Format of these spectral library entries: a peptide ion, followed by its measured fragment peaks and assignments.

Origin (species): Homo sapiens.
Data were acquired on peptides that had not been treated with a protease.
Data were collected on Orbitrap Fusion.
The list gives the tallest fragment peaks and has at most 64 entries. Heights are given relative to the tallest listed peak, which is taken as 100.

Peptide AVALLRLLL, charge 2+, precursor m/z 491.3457
81.113 2
82.360 2
85.655 2
86.096 25 imm. L/I
86.617 2
89.059 2
93.900 2
97.065 3
103.039 5
112.087 2 imm. R-NH3
120.081 8
123.080 2
132.102 6 y1
137.723 2
143.118 35 a2
152.131 2
157.134 6 internal-AL-CO
171.113 25 b2
173.478 3
173.487 4
185.128 3 internal-AL
199.181 2
215.235 2
227.175 3 y2-H2O
229.085 2
242.150 10 b3
245.186 3 y2
253.166 4
265.105 5
355.234 4 b4
356.171 3
366.250 4
377.149 3
383.277 3 internal-LLR
411.800 11
414.083 3
424.000 2
437.289 4
514.372 8 y4
565.496 4
624.419 8 b6
627.456 33 y5
680.481 4
698.490 5
725.952 4
737.502 17 b7
740.539 26 y6
776.515 4
811.576 100 y7
820.681 4
850.585 24 b8
875.396 4
981.528 52
981.683 39 prec
Estimated confidence: almost certain, 99%

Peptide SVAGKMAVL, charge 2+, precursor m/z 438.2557
84.044 3
84.081 13 imm. K-NH3
86.096 26 imm. L/I
87.055 6
110.071 6
114.091 6 y1-H2O
120.081 5
129.102 22
132.102 17 y1
143.118 2 internal-VA-CO
159.113 97 a2
171.113 1 internal-VA
173.486 4
181.061 2
183.149 2
185.165 2
186.124 5 internal-GK
187.108 36 b2
201.124 1
203.085 2 internal-MA
225.106 3
231.170 3 y2
233.165 2
257.161 5 internal-AGK
258.146 3 b3
266.161 1
283.177 1
302.153 2 internal-MAV
312.204 2
328.198 3
345.249 2
356.230 2 internal-VAGK
358.710 3
367.713 2
370.191 5
372.708 2 b8²⁺
383.242 2
388.202 10 internal-AGKM
409.186 2
409.520 1
416.198 1
423.750 1
427.266 2
429.248 3 prec-H2O²⁺
459.239 14
487.268 4
513.288 2
517.752 1
530.312 4
551.725 1
558.308 25
574.304 2 b6
618.365 12 y6
645.339 11 b7
671.390 1
689.401 100 y7
730.452 1
744.407 27 b8
745.479 2
857.416 13
875.427 20
875.502 20 prec
1085.594 2
1198.681 6
Estimated confidence: almost certain, 99%

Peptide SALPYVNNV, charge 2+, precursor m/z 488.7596
86.096 84 imm. L/I
87.055 11 imm. N
118.086 9 y1
120.081 6
129.102 3
131.082 23 a2
136.076 10 imm. Y
152.071 3
159.076 30 b2
173.486 3
198.076 4
212.067 3
214.119 3 y2-H2O
215.103 5 y2-NH3
227.139 11
229.094 7 internal-NN
232.129 10 y2
233.128 37 internal-PY-CO
233.165 3
235.144 6 internal-YV-CO
261.124 36 internal-PY
263.139 3 internal-YV
266.114 4
272.161 35 b3
283.141 3
312.119 6
328.161 3 y3-H2O
329.146 15 y3-NH3
346.172 15 y3
360.192 17 internal-PYV
369.213 4 b4
374.207 3 internal-LPY
401.212 3
445.241 5 y4
474.235 12 internal-PYVN
518.262 3
532.277 9 b5
571.252 5
572.237 3
588.278 7 internal-PYVNN
589.263 13
602.833 5
603.344 5
608.304 3 y5
625.299 6
631.345 23 b6
643.306 3
671.305 5
687.347 4
688.330 22 y6-NH3
701.360 5
702.349 3
705.356 100 y6
728.358 3 b7-NH3
735.362 3
745.386 10 b7
818.439 11 y7
842.406 5 b8-NH3
857.419 3
859.429 20 b8
860.418 23
942.457 6
959.487 10
976.507 13 prec
Estimated confidence: almost certain, 99%

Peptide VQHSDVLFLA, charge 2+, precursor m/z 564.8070
84.081 2
86.096 45 imm. L/I
110.071 6 imm. H
120.081 30 imm. F
124.039 7
129.102 2
132.102 1
136.076 1
173.129 1
173.479 1
188.038 4
203.139 19 y2
205.064 5
225.099 2 internal-HS
233.165 5 internal-LF-CO
249.099 1
261.160 4 internal-LF
322.116 1 internal-HSD-H2O
340.126 6 internal-HSD
350.208 3 y3
365.193 4 b3
411.200 2
413.201 2
433.146 1
439.194 4 internal-HSDV
450.174 1
451.158 2
452.226 1 b4
462.198 3
486.727 1
497.218 4
508.741 2
531.231 1
543.271 2
549.242 3 b5-H2O
550.228 2 b5-NH3
552.279 3
567.253 12 b5
631.347 2
638.327 4 a6
648.312 3 b6-H2O
666.321 17 b6
680.337 5
751.410 3 a7
761.394 2 b7-H2O
779.405 37 b7
798.416 1
813.388 6
827.404 8
851.405 1
861.472 1
892.488 6
898.478 10 a8
908.463 3 b8-H2O
909.453 2 b8-NH3
923.386 6
924.387 22
926.473 100 b8
929.507 2
940.492 7
1011.562 15 a9
1039.557 61 b9
1110.598 2
1128.446 11
Estimated confidence: almost certain, 99%

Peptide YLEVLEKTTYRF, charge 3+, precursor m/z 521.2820
129.102 2
133.086 2
136.076 16 imm. Y
201.124 3 internal-EV-CO
215.139 2 internal-LE-CO
229.119 1 internal-EV
243.134 3 internal-LE
249.160 9 a2
277.155 3 b2
299.062 2
301.059 2
342.203 1 internal-LEV
406.198 1 b3
417.036 1
485.252 1 y3
504.310 7
540.279 1
586.299 3 y4
687.346 9 y5
797.416 1
815.442 8 y6
853.410 1
926.476 1 y7-H2O
944.483 8 y7
1005.509 1
1023.517 6
1057.567 10 y8
1138.620 1 y9-H2O
1156.638 7 y9
1267.670 7 y10-H2O
1285.680 35 y10
1398.766 14 y11
1543.812 3
1561.828 100 prec
Estimated confidence: almost certain, 99%